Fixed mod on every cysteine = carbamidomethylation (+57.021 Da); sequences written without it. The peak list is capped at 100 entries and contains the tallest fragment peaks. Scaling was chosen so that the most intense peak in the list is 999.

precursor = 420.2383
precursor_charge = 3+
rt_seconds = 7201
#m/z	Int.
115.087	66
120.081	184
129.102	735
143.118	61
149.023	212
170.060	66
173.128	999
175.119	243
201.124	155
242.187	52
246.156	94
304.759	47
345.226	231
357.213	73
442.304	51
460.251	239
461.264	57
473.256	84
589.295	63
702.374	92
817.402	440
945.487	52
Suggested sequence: SIIKDIEDVAR
ID confidence: confident
Chemical formula: C54H95N15O19
Calculated mass: 1257.6929 Da
Mass error: +0.2 ppm
Share of listed intensity explained: 67%
Bonds covered: 9 of 10
Precursor neutral mass: 1257.693 Da
Order taken from the database: S1-I2
Peak labels: {"173.128": "a2", "175.119": "y1", "201.124": "b2", "242.187": "int. IK", "246.156": "y2", "345.226": "y3", "357.213": "int. IKD", "442.304": "b4", "460.251": "y4", "473.256": "y8 2+", "589.295": "y5", "702.374": "y6", "817.402": "y7", "945.487": "y8"}

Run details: The proteins underwent trypsin digestion. The peptides were measured on Q Exactive.